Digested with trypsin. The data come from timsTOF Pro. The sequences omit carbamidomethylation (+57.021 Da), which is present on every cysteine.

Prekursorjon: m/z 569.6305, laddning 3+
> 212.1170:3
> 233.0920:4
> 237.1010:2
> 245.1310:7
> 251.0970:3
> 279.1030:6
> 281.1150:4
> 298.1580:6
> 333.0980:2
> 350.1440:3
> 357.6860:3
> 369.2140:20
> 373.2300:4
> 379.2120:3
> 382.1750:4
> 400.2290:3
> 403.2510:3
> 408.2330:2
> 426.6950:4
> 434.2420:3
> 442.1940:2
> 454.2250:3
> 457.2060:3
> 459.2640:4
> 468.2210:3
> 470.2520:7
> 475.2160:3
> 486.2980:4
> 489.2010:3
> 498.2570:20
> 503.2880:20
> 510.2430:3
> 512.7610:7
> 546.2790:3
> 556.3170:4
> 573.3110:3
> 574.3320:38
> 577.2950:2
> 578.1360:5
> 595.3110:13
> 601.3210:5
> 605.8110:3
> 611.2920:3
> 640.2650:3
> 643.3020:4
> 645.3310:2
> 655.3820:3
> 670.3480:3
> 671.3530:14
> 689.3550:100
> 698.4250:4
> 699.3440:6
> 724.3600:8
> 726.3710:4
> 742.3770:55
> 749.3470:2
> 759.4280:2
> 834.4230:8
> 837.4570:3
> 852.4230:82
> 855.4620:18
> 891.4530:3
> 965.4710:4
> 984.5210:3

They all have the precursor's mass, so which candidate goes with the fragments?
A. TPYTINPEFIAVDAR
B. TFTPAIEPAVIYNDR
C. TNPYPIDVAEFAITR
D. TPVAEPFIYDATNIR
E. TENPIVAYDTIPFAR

D, sequence TPVAEPFIYDATNIR. b and y ions matched: 0 for A, 1 for B, 0 for C, 8 for D and 1 for E.

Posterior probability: 98%
Matched peaks:
int(PF)	245.1310
b4	369.2140
b5	498.2570
y5-H2O	556.3170
y5	574.3320
b6-H2O	577.2950
b6	595.3110
y6-H2O	671.3530
y6	689.3550
b7	742.3770
b8-H2O	837.4570
y7	852.4230
b8	855.4620